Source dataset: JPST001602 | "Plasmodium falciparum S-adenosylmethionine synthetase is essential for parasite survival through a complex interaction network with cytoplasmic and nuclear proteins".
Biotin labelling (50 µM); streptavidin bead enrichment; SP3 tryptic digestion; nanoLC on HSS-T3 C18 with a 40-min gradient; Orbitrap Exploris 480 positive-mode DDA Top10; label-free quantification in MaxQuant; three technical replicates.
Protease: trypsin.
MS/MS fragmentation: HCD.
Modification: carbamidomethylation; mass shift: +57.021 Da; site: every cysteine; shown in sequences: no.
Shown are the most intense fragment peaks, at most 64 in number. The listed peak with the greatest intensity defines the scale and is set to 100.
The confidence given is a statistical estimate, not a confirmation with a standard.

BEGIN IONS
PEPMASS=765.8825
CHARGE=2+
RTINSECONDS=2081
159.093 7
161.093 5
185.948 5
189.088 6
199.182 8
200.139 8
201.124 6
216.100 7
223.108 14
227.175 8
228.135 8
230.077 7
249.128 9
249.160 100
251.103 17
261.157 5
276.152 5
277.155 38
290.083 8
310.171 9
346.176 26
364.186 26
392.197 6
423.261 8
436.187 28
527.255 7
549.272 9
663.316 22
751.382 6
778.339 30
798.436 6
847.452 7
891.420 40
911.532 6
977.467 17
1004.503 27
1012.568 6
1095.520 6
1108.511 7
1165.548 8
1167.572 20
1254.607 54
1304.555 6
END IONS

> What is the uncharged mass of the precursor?
1529.750 Da = 2 × (m/z − 1.00728).

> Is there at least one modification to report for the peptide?
No, there is none to report.

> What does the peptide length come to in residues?
It contains 12 residues.

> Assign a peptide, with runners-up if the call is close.
1. YISYLLDNLCEK | firm, 99%

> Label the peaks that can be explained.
{"y2": 276.152, "y3": 436.187, "y4": 549.272, "y5": 663.316, "y6": 778.339, "y7": 891.420, "y8": 1004.503, "y9": 1167.572, "y10": 1254.607, "b2": 277.155, "b3": 364.186, "b4": 527.255, "b3-H2O": 346.176, "a2": 249.160, "internal-LL-CO": 199.182, "internal-NL-CO": 200.139, "internal-IS": 201.124, "internal-SY-CO": 223.108, "internal-LL": 227.175, "internal-NL": 228.135, "internal-DN": 230.077, "internal-SY": 251.103, "internal-CE": 290.083}

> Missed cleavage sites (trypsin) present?
Zero.

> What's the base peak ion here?
The peak at m/z 249.160 is a2: the first 2 residues (YI), charge 1+, minus CO.

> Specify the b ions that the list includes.
b2, b3 and b4.